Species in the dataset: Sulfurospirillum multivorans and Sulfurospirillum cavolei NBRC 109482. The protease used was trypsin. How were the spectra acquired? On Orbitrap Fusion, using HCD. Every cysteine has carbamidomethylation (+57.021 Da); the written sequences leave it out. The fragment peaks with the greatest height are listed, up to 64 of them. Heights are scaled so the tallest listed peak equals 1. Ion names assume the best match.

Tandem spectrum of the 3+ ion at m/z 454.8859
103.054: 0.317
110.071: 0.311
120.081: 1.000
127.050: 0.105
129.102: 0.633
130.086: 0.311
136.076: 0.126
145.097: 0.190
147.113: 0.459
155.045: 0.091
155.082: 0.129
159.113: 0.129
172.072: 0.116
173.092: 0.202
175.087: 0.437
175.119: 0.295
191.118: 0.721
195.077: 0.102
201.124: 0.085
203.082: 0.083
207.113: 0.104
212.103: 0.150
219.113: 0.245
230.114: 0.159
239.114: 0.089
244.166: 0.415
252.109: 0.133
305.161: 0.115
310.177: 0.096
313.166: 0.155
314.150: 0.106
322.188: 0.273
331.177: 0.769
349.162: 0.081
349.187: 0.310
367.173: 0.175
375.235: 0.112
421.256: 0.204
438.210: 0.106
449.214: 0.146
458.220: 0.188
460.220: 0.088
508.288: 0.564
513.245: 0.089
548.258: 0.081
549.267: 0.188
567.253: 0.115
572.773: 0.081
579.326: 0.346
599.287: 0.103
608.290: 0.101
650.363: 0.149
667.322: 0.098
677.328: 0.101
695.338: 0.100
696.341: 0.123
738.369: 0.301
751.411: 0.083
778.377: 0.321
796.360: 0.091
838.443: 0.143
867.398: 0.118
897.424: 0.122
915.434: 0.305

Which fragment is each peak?
  120.081 F immonium
  331.177 y2-H2O
  191.118 a2
  129.102 y1-H2O
  147.113 y1
  778.377 y6
  110.071 H immonium
  130.086 y1-NH3
  349.187 y2
  915.434 y7
  219.113 b2
  458.220 y7^2
  549.267 y4
  367.173 TQH internal
  449.214 p-NH3^3
  897.424 y7-H2O
  438.210 ATQH internal
  599.287 y10-H2O^2
  677.328 y5
  608.290 y10^2
  513.245 y8-H2O^2
  460.220 y3-H2O
  572.773 y9^2
  349.162 TQH-H2O internal

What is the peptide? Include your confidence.
FATQHTQAEW(ox)K (confidence 90%)

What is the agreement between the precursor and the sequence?
Computed m/z 454.8861, giving -0.4 ppm error.

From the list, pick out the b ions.
b2.

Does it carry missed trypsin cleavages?
The peptide contains none.